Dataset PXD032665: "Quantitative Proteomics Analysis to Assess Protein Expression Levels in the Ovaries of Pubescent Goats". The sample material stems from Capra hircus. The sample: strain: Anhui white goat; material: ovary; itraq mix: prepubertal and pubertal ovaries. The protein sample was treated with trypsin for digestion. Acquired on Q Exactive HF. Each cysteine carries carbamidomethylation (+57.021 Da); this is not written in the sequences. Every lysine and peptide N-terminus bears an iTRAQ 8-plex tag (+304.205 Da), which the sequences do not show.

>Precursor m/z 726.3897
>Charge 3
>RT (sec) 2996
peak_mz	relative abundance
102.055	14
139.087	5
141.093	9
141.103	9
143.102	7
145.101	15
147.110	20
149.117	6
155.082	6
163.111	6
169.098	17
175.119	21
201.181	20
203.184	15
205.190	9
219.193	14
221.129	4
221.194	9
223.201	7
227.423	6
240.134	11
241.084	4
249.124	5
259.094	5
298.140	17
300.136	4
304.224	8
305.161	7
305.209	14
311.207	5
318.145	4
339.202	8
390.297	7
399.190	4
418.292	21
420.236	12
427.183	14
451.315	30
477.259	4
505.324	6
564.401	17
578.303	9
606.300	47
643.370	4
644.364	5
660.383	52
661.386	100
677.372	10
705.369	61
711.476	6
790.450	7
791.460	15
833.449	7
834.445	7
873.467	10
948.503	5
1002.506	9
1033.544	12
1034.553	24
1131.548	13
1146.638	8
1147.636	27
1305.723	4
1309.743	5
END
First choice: DGEVPAEEFSTFIK
Est. probability: 0.99
Modified residues: only the fixed ones
Formula: C85[13C]14H153N21[15N]2O31
Theoretical neutral mass: 2176.1513 Da
Precursor mass error: -1.9 ppm
Matched intensity: 33%
Backbone bonds with an ion: 10 of 13
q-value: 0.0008
Precursor neutral mass: 2176.147 Da
Peaks accounted for: 451.315 = y1 +K | 564.401 = y2 +I | 711.476 = y3 +F | 420.236 = b1 +D | 477.259 = b2 +G | 606.300 = b3 +E | 705.369 = b4 +V | 873.467 = b6 +PA | 1002.506 = b7 +E | 1131.548 = b8 +E | 578.303 = a3 | 677.372 = a4 | 298.140 = int. PAE | 427.183 = int. PAEE | 102.055 = imm. E | 305.209 = whole tag